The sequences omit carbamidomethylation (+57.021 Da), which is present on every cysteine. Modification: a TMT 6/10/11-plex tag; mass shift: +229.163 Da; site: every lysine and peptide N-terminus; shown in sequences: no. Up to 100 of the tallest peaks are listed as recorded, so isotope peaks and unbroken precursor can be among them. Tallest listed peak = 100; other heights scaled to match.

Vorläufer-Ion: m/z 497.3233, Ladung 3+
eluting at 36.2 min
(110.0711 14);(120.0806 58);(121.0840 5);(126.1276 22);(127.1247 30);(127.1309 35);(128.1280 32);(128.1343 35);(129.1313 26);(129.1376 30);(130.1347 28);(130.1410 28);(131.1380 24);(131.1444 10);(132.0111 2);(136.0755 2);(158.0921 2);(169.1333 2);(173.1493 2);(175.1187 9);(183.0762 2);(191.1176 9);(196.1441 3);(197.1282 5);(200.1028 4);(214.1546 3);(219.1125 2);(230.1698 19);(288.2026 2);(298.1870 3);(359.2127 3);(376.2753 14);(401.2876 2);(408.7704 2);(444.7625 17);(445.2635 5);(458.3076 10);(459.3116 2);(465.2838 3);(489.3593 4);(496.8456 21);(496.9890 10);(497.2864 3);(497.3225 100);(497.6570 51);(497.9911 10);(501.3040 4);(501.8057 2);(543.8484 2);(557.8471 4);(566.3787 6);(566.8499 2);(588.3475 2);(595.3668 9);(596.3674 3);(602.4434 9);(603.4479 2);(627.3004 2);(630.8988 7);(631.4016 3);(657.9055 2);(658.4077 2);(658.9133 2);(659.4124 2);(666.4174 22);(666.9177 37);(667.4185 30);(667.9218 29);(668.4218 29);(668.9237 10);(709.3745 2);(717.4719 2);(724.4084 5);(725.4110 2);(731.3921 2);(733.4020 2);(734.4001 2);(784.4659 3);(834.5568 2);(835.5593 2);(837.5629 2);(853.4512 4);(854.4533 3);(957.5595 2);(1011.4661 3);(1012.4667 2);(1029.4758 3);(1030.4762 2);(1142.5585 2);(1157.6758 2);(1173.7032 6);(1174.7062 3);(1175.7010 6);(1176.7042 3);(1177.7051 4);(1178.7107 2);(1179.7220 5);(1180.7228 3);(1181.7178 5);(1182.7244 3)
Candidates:
* EGKDLIK: 0.95
Mods: only the fixed ones; Formula: C59[13C]12H123N12[15N]3O18; Error: -0.2 ppm; Explained intensity: 54%; Protein: Carboxylesterase 3B (Ces3b, Q8VCU1); Taxon: Mus musculus; Neutral mass: 1488.948 Da; Order not shown by the fragments: G2-K3
Labelled peaks:
mz,ion
376.2753,y1
489.3593,y2
602.4434,y3
717.4719,y4
566.3787,y6++
359.2127,b1
444.7625,b4++
501.3040,b5++
557.8471,b6++
497.3225,prec+++
230.1698,tag ion
126.1276,reporter
127.1247,reporter
127.1309,reporter
128.1280,reporter
128.1343,reporter
129.1313,reporter
129.1376,reporter
130.1347,reporter
130.1410,reporter
131.1380,reporter
131.1444,reporter
445.2635,b4++ iso1
497.6570,prec+++ iso1
497.9911,prec+++ iso2
501.8057,b5++ iso1
603.4479,y3 iso1

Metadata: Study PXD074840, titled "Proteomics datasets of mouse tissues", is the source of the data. organism=Mus musculus. Sample conditions: strain: C57BL/6N; sex: male and female mixed in TMT set. Cleavage enzyme: trypsin. For these measurements the instrument was Orbitrap Exploris 240 and fragmentation was done by HCD.